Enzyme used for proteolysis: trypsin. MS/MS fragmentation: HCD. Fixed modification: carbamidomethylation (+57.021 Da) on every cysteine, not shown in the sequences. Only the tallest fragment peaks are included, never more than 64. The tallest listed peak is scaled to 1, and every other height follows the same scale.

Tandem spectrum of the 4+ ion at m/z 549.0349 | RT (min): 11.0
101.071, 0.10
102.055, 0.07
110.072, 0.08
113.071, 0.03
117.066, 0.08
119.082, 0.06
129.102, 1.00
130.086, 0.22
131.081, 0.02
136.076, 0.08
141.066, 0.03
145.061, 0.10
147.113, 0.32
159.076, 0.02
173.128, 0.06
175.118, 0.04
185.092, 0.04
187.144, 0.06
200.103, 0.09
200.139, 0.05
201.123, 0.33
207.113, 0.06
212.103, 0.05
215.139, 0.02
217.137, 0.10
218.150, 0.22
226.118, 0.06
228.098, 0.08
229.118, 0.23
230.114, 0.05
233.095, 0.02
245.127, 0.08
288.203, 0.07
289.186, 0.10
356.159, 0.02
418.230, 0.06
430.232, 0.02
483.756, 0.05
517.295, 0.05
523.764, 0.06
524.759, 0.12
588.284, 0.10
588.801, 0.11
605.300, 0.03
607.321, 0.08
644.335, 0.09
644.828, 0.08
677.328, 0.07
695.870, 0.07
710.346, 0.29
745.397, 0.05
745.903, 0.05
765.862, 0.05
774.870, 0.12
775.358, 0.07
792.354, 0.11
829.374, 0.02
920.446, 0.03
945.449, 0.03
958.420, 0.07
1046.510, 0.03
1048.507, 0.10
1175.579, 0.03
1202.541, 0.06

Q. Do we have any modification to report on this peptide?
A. The answer is no.

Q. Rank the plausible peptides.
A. SGTQSDKVTLKGAKDCVEAAK (near certain, 99%)

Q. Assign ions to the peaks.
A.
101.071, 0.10 [imm Q]
102.055, 0.07 [imm E]
110.072, 0.08 [none]
113.071, 0.03 [none]
117.066, 0.08 [a2+]
119.082, 0.06 [none]
129.102, 1.00 [y1-H2O+]
130.086, 0.22 [y1-NH3+]
131.081, 0.02 [none]
136.076, 0.08 [none]
141.066, 0.03 [none]
145.061, 0.10 [b2+]
147.113, 0.32 [y1+]
159.076, 0.02 [none]
173.128, 0.06 [none]
175.118, 0.04 [none]
185.092, 0.04 [none]
187.144, 0.06 [none]
200.103, 0.09 [none]
200.139, 0.05 [y2-H2O+]
201.123, 0.33 [y2-NH3+]
207.113, 0.06 [none]
212.103, 0.05 [none]
215.139, 0.02 [none]
217.137, 0.10 [none]
218.150, 0.22 [y2+]
226.118, 0.06 [none]
228.098, 0.08 [b3-H2O+]
229.118, 0.23 [none]
230.114, 0.05 [none]
233.095, 0.02 [none]
245.127, 0.08 [none]
288.203, 0.07 [none]
289.186, 0.10 [y3+]
356.159, 0.02 [b4-H2O+]
418.230, 0.06 [y4+]
430.232, 0.02 [internal SDKV]
483.756, 0.05 [none]
517.295, 0.05 [y5+]
523.764, 0.06 [none]
524.759, 0.12 [y10++]
588.284, 0.10 [none]
588.801, 0.11 [y11++]
605.300, 0.03 [none]
607.321, 0.08 [y17+++]
644.335, 0.09 [none]
644.828, 0.08 [none]
677.328, 0.07 [y6+]
695.870, 0.07 [y13++]
710.346, 0.29 [none]
745.397, 0.05 [y14++]
745.903, 0.05 [y14++ isotope]
765.862, 0.05 [none]
774.870, 0.12 [none]
775.358, 0.07 [none]
792.354, 0.11 [y7+]
829.374, 0.02 [none]
920.446, 0.03 [y8+]
945.449, 0.03 [none]
958.420, 0.07 [none]
1046.510, 0.03 [none]
1048.507, 0.10 [y10+]
1175.579, 0.03 [none]
1202.541, 0.06 [none]

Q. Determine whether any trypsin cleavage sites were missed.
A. The chain stayed uncut after K7, K11 and K14, which makes 3.

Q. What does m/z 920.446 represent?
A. m/z 920.446 is identified as y8+, representing the last 8 residues (KDCVEAAK), charge 1+.

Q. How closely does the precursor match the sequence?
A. The calculated value is m/z 549.0350, and the resulting error is -0.1 ppm.